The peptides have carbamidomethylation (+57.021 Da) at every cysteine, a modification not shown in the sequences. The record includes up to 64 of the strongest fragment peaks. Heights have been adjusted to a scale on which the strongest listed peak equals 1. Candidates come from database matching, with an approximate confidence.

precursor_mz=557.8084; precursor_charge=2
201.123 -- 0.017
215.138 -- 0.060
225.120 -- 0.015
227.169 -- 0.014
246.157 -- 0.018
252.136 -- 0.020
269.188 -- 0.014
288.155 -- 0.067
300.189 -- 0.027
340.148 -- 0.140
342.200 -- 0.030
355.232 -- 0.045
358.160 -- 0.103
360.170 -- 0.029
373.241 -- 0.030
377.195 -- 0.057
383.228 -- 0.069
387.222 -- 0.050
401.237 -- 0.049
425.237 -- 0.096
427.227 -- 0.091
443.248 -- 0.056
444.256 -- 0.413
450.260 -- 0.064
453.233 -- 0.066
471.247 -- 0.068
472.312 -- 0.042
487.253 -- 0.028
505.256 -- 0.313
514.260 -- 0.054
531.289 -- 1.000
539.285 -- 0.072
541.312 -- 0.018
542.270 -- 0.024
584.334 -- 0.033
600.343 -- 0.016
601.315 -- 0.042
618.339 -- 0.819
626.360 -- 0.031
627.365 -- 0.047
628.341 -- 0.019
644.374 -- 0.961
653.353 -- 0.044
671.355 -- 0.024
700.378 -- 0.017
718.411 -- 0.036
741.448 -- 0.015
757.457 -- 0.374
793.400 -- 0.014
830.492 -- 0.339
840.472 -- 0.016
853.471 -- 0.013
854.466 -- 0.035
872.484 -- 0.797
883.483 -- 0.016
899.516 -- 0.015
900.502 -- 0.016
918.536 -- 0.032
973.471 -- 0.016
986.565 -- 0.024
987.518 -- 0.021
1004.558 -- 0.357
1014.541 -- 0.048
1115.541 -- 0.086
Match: ELDLLSPTAR
Confidence: secure, 99%
Chemical formula: C48H83N13O17
Theoretical neutral mass: 1113.6030 Da
Cleavages seen: 6 of 9
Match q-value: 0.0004
Taxon: Mus musculus
Neutral mass: 1113.602 Da
Order taken from the database: E1-L2, P7-T8, A9-R10
Ion assignments:
201.123 -- 0.017 <internal-LS>
215.138 -- 0.060 <a2>
225.120 -- 0.015 <b2-H2O>
227.169 -- 0.014 <?>
246.157 -- 0.018 <y2>
252.136 -- 0.020 <?>
269.188 -- 0.014 <?>
288.155 -- 0.067 <?>
300.189 -- 0.027 <?>
340.148 -- 0.140 <b3-H2O>
342.200 -- 0.030 <internal-LDL>
355.232 -- 0.045 <?>
358.160 -- 0.103 <b3>
360.170 -- 0.029 <?>
373.241 -- 0.030 <?>
377.195 -- 0.057 <?>
383.228 -- 0.069 <?>
387.222 -- 0.050 <?>
401.237 -- 0.049 <?>
425.237 -- 0.096 <?>
427.227 -- 0.091 <y4-NH3>
443.248 -- 0.056 <a4>
444.256 -- 0.413 <y4>
450.260 -- 0.064 <?>
453.233 -- 0.066 <b4-H2O>
471.247 -- 0.068 <b4>
472.312 -- 0.042 <?>
487.253 -- 0.028 <?>
505.256 -- 0.313 <?>
514.260 -- 0.054 <y5-NH3>
531.289 -- 1.000 <y5>
539.285 -- 0.072 <?>
541.312 -- 0.018 <?>
542.270 -- 0.024 <?>
584.334 -- 0.033 <b5>
600.343 -- 0.016 <?>
601.315 -- 0.042 <?>
618.339 -- 0.819 <?>
626.360 -- 0.031 <y6-H2O>
627.365 -- 0.047 <?>
628.341 -- 0.019 <?>
644.374 -- 0.961 <y6>
653.353 -- 0.044 <b6-H2O>
671.355 -- 0.024 <b6>
700.378 -- 0.017 <?>
718.411 -- 0.036 <?>
741.448 -- 0.015 <?>
757.457 -- 0.374 <y7>
793.400 -- 0.014 <?>
830.492 -- 0.339 <?>
840.472 -- 0.016 <?>
853.471 -- 0.013 <?>
854.466 -- 0.035 <y8-H2O>
872.484 -- 0.797 <y8>
883.483 -- 0.016 <?>
899.516 -- 0.015 <?>
900.502 -- 0.016 <?>
918.536 -- 0.032 <?>
973.471 -- 0.016 <?>
986.565 -- 0.024 <?>
987.518 -- 0.021 <?>
1004.558 -- 0.357 <?>
1014.541 -- 0.048 <?>
1115.541 -- 0.086 <?>

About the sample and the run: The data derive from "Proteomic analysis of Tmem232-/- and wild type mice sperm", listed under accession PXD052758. The sample was sourced from Mus musculus. The sample: material: sperm from caudal epididymis; time: 8 weeks old; multiplexed genotypes: Tmem232 knockout and wild type. Peptides were produced with trypsin as the protease. The instrument in this experiment was timsTOF Pro. Peaks come from MaxQuant's processed lists, in which most multiply charged fragments are given as 1+.